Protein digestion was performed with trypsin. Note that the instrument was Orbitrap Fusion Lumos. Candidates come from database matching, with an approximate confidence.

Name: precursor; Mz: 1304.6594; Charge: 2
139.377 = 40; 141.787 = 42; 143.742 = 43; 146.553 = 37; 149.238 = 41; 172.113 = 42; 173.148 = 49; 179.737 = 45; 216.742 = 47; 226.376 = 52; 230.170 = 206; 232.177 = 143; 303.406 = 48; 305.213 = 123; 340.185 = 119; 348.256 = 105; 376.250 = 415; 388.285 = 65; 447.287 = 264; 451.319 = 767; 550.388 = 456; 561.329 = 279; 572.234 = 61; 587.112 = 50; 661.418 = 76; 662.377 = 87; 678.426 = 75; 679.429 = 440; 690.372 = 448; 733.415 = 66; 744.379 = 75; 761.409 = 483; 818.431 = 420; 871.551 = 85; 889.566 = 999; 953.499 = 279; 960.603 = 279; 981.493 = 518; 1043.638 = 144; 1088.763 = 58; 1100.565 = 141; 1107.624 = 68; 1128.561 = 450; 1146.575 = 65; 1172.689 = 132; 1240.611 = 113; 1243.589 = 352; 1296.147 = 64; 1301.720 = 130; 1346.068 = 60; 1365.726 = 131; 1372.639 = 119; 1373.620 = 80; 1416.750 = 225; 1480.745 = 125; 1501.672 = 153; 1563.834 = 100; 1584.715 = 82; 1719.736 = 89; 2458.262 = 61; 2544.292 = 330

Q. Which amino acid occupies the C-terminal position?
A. The residue is lysine (K).

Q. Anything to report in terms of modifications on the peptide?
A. Yes, it has a TMTpro tag on the N-terminus, deamidation on N9, oxidation on M12 and a TMTpro tag on K18.

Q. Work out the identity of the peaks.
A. 451.319 [y1+]; 550.388 [y2+]; 679.429 [y3+]; 889.566 [y5+]; 960.603 [y6+]; 1365.726 [y9+]; 1480.745 [y10+]; 376.250 [b1+]; 447.287 [b2+]; 561.329 [b3+]; 690.372 [b4+]; 761.409 [b5+]; 818.431 [b6+]; 981.493 [b7+]; 1128.561 [b8+]; 1243.589 [b9+]; 1372.639 [b10+]; 1501.672 [b11+]; 1719.736 [b13+]; 661.418 [y3-H2O+]; 871.551 [y5-H2O+]; 1043.638 [y7-CH4SO+]; 1172.689 [y8-CH4SO+]; 1301.720 [y9-CH4SO+]; 1416.750 [y10-CH4SO+]; 744.379 [b5-NH3+]; 1584.715 [b12-CH4SO+]; 348.256 [a1+]; 662.377 [a4+]; 733.415 [a5+]; 953.499 [a7+]; 1100.565 [a8+]; 1296.147 [precursor-NH3++]; 340.185 [PIE internal]; 305.213 [tag ion]

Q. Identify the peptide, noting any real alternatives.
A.
- [TMTpro]-AANEAGYFN[Deamidated]EEM[Oxidation]APIEVK[TMTpro] (near certain)

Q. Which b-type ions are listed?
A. b1, b2, b3, b4, b5, b6, b7, b8, b9, b10, b11 and b13.

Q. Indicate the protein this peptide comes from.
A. 3-ketoacyl-CoA thiolase, mitochondrial (Acaa2, Q8BWT1), residues 192 to 209.

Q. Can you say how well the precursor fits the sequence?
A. That is an error of +0.7 ppm, since the calculated m/z is 1304.6585.